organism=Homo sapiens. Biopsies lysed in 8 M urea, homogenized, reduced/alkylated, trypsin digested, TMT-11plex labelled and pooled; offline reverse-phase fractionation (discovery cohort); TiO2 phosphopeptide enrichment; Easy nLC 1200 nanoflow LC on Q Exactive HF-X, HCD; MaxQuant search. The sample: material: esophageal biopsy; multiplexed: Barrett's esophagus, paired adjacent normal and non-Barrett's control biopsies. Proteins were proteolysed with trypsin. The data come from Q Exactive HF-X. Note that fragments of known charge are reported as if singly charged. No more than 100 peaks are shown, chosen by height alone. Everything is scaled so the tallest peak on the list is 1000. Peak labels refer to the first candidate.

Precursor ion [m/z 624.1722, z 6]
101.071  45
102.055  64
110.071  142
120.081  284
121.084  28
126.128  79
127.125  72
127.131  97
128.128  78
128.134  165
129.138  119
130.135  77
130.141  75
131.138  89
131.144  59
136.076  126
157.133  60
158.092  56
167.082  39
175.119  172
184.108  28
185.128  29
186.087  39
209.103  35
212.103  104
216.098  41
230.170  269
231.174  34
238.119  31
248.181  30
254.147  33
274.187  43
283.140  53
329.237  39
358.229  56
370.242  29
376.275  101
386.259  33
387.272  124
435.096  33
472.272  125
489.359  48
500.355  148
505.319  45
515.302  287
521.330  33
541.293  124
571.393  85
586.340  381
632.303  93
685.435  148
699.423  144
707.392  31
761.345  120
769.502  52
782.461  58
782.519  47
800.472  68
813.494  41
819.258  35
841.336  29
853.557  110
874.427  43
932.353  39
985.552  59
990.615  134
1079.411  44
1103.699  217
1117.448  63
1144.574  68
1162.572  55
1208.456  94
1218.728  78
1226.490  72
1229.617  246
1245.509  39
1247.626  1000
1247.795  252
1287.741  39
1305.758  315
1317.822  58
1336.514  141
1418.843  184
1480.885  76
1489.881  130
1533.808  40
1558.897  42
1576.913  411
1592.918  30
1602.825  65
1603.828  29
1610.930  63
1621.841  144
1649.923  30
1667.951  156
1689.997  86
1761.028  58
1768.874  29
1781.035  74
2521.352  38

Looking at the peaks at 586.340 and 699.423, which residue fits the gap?
The gap is 113.083, which matches leucine or isoleucine (L/I), residue mass 113.084.

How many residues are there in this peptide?
The peptide has 31 residues.

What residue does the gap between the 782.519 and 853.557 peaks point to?
Difference 71.038, in line with alanine (A) (residue mass 71.037).

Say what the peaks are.
175.119 y1; 782.519 y4; 853.557 y5; 990.615 y6; 1103.699 y7; 1218.728 y8; 1305.758 y9; 1418.843 y10; 1489.881 y11; 1576.913 y12; 1689.997 y13; 1761.028 y14; 329.237 b1; 515.302 b3; 586.340 b4; 699.423 b5; 800.472 b6; 985.552 b8; 1621.841 b14; 1768.874 b15; 158.092 y1-NH3; 1287.741 y9-H2O; 1558.897 y12-H2O; 2521.352 y21-CH4SO; 782.461 b6-H2O; 283.140 int PNA; 110.071 immonium H; 230.170 tag ion; 126.128 reporter ion; 127.125 reporter ion; 127.131 reporter ion; 128.128 reporter ion; 128.134 reporter ion; 129.138 reporter ion; 130.135 reporter ion; 130.141 reporter ion; 131.138 reporter ion; 131.144 reporter ion; 231.174 tag ion isotope

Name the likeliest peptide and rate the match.
(tmt)-VADALTNAVAHVDDM(ox)PNALSALSDLHAHK(tmt)LR (confidence 99%)